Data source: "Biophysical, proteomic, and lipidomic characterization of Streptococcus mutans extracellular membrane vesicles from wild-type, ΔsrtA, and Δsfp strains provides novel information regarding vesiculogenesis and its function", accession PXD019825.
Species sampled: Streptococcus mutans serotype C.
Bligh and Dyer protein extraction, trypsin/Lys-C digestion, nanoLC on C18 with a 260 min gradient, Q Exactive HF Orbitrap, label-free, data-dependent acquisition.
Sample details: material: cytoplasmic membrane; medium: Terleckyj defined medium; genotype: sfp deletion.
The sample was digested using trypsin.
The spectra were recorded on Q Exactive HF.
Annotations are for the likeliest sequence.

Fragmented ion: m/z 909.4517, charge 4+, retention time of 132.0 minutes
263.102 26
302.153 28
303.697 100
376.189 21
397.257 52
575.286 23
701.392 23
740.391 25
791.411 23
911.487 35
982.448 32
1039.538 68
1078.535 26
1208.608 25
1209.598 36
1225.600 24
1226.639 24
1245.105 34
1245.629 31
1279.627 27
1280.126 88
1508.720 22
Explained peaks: 397.257 -> y3 +HLK; 740.391 -> y6 +DLD; 1039.538 -> y9 +EGL; 1225.600 -> y10 +W; 1208.608 -> y22 2+; 1279.627 -> y24 2+ +AA; 302.153 -> b3 +AMV
Top candidate: AMVETGIDFLAAGIGNIHGPYPANWEGLDLDHLK 0.60
Neutral mass: 3633.778 Da